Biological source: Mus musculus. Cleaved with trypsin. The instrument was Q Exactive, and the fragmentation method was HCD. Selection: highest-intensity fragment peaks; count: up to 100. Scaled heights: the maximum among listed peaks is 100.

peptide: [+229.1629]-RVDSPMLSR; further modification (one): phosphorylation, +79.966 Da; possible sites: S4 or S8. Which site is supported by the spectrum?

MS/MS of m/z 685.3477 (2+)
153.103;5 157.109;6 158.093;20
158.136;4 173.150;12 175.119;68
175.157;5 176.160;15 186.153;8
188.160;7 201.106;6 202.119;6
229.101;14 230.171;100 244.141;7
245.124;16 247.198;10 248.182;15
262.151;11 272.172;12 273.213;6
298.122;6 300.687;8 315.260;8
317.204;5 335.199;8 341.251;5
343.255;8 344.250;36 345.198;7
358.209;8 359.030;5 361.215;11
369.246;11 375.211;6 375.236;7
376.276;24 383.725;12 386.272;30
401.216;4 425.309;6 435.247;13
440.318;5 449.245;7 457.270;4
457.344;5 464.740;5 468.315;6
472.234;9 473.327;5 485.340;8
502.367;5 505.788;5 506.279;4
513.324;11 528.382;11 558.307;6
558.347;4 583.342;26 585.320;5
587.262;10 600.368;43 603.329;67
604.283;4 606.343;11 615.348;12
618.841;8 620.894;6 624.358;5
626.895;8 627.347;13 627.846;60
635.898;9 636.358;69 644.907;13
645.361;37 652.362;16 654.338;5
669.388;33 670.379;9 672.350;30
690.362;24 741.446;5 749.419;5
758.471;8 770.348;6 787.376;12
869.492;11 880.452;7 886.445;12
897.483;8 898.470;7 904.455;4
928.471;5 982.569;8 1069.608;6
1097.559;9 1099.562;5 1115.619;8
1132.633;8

Modification at S4 explains y2 at 262.151, y3 at 375.236 and y5 at 603.329; modification at S8 does not. Modified at S4: [+229.1629]-RVDS[+79.9663]PMLSR.

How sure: firm, 99%
Assignments:
- y1, 175.119
- y2, 262.151
- y3, 375.236
- y4, 506.279
- y5, 603.329
- b1, 386.272
- b2, 485.340
- b3, 600.368
- y1-H2O, 157.109
- y1-NH3, 158.093
- y2-H2O, 244.141
- y2-NH3, 245.124
- y3-NH3, 358.209
- y5-H2O, 585.320
- y6-H3PO4, 672.350
- y7-H3PO4, 787.376
- y8-H3PO4, 886.445
- b2-NH3, 468.315
- b3-NH3, 583.342
- b4-H3PO4, 669.388
- b4-H3PO4++, 335.199
- b5-H3PO4++, 383.725
- b6-H3PO4, 897.483
- b6-H3PO4++, 449.245
- b7-H3PO4++, 505.788
- a2, 457.344
- precursor-H3PO4++, 636.358
- tag ion, 230.171